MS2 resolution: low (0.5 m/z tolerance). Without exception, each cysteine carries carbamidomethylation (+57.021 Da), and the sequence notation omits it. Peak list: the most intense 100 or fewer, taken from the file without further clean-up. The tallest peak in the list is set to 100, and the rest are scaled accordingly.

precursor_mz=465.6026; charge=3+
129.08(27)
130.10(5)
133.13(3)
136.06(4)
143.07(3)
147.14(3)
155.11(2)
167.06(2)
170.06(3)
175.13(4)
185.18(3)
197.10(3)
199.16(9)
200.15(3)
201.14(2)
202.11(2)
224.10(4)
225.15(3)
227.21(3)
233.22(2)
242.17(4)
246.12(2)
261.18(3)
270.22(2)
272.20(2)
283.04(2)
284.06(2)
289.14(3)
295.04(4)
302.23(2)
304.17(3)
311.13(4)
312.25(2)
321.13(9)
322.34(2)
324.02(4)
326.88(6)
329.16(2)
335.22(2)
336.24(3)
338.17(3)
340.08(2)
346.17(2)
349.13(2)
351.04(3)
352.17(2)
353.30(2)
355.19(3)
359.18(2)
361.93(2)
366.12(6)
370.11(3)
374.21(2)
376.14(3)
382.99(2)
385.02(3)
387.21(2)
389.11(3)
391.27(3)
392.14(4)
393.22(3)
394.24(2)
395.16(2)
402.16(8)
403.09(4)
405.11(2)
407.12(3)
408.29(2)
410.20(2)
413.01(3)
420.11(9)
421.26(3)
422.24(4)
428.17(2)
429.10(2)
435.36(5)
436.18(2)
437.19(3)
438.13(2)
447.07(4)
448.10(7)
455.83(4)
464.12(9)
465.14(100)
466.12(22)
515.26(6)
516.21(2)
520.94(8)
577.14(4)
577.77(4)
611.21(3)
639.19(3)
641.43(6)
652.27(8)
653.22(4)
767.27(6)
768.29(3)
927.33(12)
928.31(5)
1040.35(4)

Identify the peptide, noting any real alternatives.
  IKLICDHIINR (high)

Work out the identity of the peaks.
{"175.13": "y1", "289.14": "y2", "402.16": "y3", "515.26": "y4", "652.27": "y5", "326.88": "y5(2+)", "767.27": "y6", "927.33": "y7", "520.94": "y8(2+)", "641.43": "y10(2+)", "428.17": "y10(3+)", "242.17": "b2", "355.19": "b3", "224.10": "b2-H2O", "338.17": "b3-NH3", "516.21": "y4 iso1", "653.22": "y5 iso1", "768.29": "y6 iso1", "928.31": "y7 iso1"}